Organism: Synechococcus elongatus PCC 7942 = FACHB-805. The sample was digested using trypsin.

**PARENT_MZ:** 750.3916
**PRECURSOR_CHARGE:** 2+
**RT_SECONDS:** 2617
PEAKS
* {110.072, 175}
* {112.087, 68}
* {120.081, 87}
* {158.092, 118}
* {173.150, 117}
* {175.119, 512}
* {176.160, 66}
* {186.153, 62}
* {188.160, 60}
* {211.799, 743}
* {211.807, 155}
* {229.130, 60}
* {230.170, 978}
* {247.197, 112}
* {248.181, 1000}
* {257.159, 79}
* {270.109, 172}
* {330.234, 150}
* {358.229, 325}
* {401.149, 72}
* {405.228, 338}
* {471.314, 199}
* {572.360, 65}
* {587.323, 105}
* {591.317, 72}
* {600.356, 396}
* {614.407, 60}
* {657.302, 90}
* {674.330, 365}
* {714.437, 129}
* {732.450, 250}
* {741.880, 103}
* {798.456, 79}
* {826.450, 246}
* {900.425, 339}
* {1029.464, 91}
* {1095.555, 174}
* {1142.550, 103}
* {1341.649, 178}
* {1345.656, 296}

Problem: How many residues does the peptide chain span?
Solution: 11 residues in total.

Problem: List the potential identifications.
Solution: {"(tmt)-QLEPEPGDMVR": 0.99}

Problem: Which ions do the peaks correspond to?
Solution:
112.087 imm R-NH3
158.092 y1-NH3
175.119 y1
230.170 cleaved tag
257.159 y2-NH3
270.109 int PGD
330.234 a1
358.229 b1
401.149 int PGDM
405.228 y3
471.314 b2
572.360 a3
600.356 b3
657.302 y6-NH3
674.330 y6
741.880 precursor-NH3++
798.456 a5
826.450 b5
900.425 y8
1029.464 y9
1095.555 b8
1142.550 y10